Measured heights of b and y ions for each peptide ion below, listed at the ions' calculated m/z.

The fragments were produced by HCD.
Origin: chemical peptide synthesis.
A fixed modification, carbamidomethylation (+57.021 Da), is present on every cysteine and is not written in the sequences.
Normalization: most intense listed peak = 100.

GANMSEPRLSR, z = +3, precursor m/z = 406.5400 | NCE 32
(314.70) 100 (y5 2+)
(545.28) 77 (y9 2+)
(422.74) 63 (y7 2+)
(488.26) 50 (y8 2+)
(129.07) 17 (b2)
(175.12) 12 (y1)
(379.22) 11 (y6 2+)
(243.11) 6 (b3)
(375.24) 5 (y3)
(262.15) 3 (y2)
(628.39) 3 (y5)
(844.46) 2 (y7)

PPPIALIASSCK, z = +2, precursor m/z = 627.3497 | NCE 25
(578.82) 100 (y11 2+)
(1059.59) 28 (y10)
(530.30) 22 (y10 2+)
(195.11) 8 (b2)
(849.45) 7 (y8)
(1156.64) 5 (y11)
(552.24) 4 (y5)
(665.33) 4 (y6)
(481.21) 3 (y4)
(778.41) 3 (y7)
(962.53) 3 (y9)
(147.11) 2 (y1)
(405.25) 2 (b4)
(476.29) 2 (b5)
(589.37) 2 (b6)
(702.45) 2 (b7)
(773.49) 2 (b8)
(307.14) 1 (y2)
(394.18) 1 (y3)

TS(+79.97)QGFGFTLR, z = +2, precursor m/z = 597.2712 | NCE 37
(797.43) 100 (y7)
(593.34) 76 (y5)
(740.41) 39 (y6)
(175.12) 18 (y1)
(389.25) 18 (y3)
(536.32) 15 (y4)
(925.49) 7 (y8)
(288.20) 6 (y2)
(269.05) 1 (b2)
(370.71) 1 (y6 2+)

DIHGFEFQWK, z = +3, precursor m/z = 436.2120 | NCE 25
(608.32) 100 (y4)
(699.31) 83 (b6)
(333.19) 76 (y2)
(570.27) 60 (b5)
(461.25) 46 (y3)
(423.20) 35 (b4)
(304.66) 25 (y4 2+)
(147.11) 21 (y1)
(539.76) 20 (y8 2+)
(366.18) 19 (b3)
(350.16) 13 (b6 2+)
(737.36) 12 (y5)
(846.38) 8 (b7)
(423.69) 4 (b7 2+)
(229.12) 3 (b2)
(231.13) 3 (y3 2+)
(285.64) 2 (b5 2+)
(596.30) 2 (y9 2+)
(941.45) 2 (y7)
(974.44) 2 (b8)

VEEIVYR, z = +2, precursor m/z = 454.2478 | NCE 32
(679.38) 100 (y5)
(808.42) 54 (y6)
(550.33) 37 (y4)
(229.12) 34 (b2)
(437.25) 29 (y3)
(175.12) 20 (y1)
(338.18) 18 (y2)
(358.16) 8 (b3)
(471.24) 1 (b4)

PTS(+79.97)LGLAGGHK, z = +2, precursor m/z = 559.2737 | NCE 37
(639.36) 100 (y7)
(469.25) 55 (y5)
(398.21) 42 (y4)
(199.11) 26 (b2)
(284.17) 26 (y2)
(582.34) 23 (y6)
(752.44) 23 (y8)
(366.11) 18 (b3)
(147.11) 16 (y1)
(341.19) 15 (y3)
(919.44) 6 (y9)
(536.21) 3 (b5)
(376.72) 2 (y8 2+)

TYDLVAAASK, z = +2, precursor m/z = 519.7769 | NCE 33
(774.44) 100 (y8)
(447.26) 56 (y5)
(380.15) 49 (b3)
(546.32) 44 (y6)
(147.11) 38 (y1)
(659.41) 31 (y7)
(376.22) 28 (y4)
(234.14) 26 (y2)
(265.12) 26 (b2)
(305.18) 26 (y3)
(937.50) 10 (y9)
(493.23) 3 (b4)

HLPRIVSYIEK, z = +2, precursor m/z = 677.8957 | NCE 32
(1104.64) 100 (y9)
(251.15) 91 (b2)
(966.55) 54 (b8)
(147.11) 47 (y1)
(1079.64) 45 (b9)
(1208.68) 43 (b10)
(483.78) 36 (b8 2+)
(276.16) 34 (y2)
(604.84) 29 (b10 2+)
(540.32) 20 (b9 2+)
(1217.73) 12 (y10)
(389.24) 11 (y3)
(552.82) 11 (y9 2+)
(803.49) 10 (b7)
(402.25) 7 (b7 2+)
(609.37) 7 (y10 2+)
(639.33) 7 (y5)
(552.30) 3 (y4)

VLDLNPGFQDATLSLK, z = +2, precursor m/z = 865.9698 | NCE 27
(1176.63) 100 (y11)
(328.19) 45 (b3)
(588.82) 35 (y11 2+)
(555.31) 22 (b5)
(1290.67) 19 (y12)
(213.16) 10 (b2)
(441.27) 10 (b4)
(1079.57) 9 (y10)
(645.84) 8 (y12 2+)
(347.23) 7 (y3)
(875.48) 7 (y8)
(632.40) 5 (y6)
(747.42) 4 (y7)
(1022.55) 4 (y9)
(1518.78) 4 (y14)
(460.31) 3 (y4)
(561.36) 3 (y5)
(147.11) 2 (y1)
(260.20) 2 (y2)
(1403.75) 2 (y13)
(652.37) 1 (b6)